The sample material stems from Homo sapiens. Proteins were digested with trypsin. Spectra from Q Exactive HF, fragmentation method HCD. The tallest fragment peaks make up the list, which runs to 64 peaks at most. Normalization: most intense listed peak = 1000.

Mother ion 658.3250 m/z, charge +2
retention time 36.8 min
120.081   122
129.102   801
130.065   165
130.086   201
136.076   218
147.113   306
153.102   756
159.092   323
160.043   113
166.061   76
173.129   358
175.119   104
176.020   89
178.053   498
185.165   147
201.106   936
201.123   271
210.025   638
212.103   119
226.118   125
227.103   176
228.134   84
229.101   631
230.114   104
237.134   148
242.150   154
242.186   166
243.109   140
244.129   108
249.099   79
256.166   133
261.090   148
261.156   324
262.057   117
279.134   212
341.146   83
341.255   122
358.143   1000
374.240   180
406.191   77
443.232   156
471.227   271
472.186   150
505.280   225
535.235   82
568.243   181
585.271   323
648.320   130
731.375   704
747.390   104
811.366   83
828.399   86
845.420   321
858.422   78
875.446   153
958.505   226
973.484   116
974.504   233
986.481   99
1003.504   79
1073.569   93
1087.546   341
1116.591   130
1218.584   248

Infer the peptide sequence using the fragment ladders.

Since the precursor at m/z 658.3250 has charge 2+, its neutral mass is 1314.635 Da.

y ions, from the C-terminus, starting at water plus a proton (19.018):
y1 147.113: +128.095 = K
y2 261.156: +114.043 = N
y3 374.240: +113.084 = L/I
y4 505.280: +131.040 = M
y6 731.375: +226.095 = a gap that could be E + P
y7 845.420: +114.045 = N
y8 958.505: +113.085 = L/I
y9 1087.546: +129.041 = E
y10 1218.584: +131.038 = M
From the last y ion to the whole peptide (MH+): 97.06 = P

b series, N-terminal residue first, counted from a proton (1.007):
b2 229.101: +228.094 = a gap that could be D + L/I, or E + V, or M + P, or N + N
b3 358.143: +129.042 = E
b4 471.227: +113.084 = L/I
b5 585.271: +114.044 = N
b7 811.366: +226.095 = a gap that could be E + P

Result: PMELN[gap 226.095]MLNK, incomplete where a mass is shown. Read L as L or I.

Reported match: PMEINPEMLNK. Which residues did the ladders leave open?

PE accounts for the 226.095 gap (calc. 226.095).
Peptide mass: 1314.631 Da (calculated).

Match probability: 0.99
Explained peaks:
- 147.113: y1
- 261.156: y2
- 374.240: y3
- 505.280: y4
- 731.375: y6
- 845.420: y7
- 958.505: y8
- 1087.546: y9
- 1218.584: y10
- 229.101: b2
- 358.143: b3
- 471.227: b4
- 585.271: b5
- 811.366: b7
- 129.102: y1-H2O
- 130.086: y1-NH3
- 244.129: y2-NH3
- 828.399: y7-NH3
- 568.243: b5-NH3
- 201.106: a2
- 443.232: a4
- 212.103: int(NP)
- 227.103: int(PE)
- 228.134: int(IN)
- 261.090: int(ME)
- 341.146: int(NPE)
- 472.186: int(NPEM)